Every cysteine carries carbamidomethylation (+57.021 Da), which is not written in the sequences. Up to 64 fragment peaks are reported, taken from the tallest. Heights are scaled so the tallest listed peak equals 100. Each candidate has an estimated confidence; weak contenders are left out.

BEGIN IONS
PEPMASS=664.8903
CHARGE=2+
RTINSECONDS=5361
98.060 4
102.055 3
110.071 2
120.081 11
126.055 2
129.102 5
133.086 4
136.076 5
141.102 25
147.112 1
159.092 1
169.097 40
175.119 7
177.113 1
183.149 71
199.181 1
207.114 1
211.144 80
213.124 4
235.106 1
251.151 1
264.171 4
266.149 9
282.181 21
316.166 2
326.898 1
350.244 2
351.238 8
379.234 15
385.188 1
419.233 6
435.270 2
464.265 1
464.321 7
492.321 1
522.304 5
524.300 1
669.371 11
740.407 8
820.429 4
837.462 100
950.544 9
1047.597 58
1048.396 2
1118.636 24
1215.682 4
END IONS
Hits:
1) LPAPLPAFSFLR (0.99)
Formula: C66H101N15O14; Monoisotopic mass: 1327.7652 Da; From protein: tRNA hydroxylation protein P (trhP, P56113); Species: Helicobacter pylori; Measured neutral mass: 1327.766 Da; Order not fixed by the main ion series: F10-L11
Assignments: 837.46 [y7] | 211.14 [b2] | 183.15 [a2] | 1047.60 [y9] | 169.10 [int PA] | 141.10 [int PA-CO] | 1118.64 [y10] | 282.18 [b3] | 379.23 [b4] | 669.37 [y5] | 120.08 [imm(F)] | 266.15 [int PAP] | 950.54 [y8] | 740.41 [y6] | 351.24 [a4] | 464.32 [a5] | 175.12 [y1] | 419.23 [y7²⁺] | 522.30 [y4] | 820.43 [y7-NH3] | 1215.68 [y11] | 264.17 [b3-H2O] | 316.17 [int PAF] | 435.27 [y3] | 207.11 [int FS-CO] | 524.30 [y9²⁺] | 235.11 [int FS] | 492.32 [b5]

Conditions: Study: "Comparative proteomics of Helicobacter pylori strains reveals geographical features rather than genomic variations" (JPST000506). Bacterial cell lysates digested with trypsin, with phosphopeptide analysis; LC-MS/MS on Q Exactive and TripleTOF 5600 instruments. Sample conditions: organism: Helicobacter pylori. The peptides result from digestion with trypsin.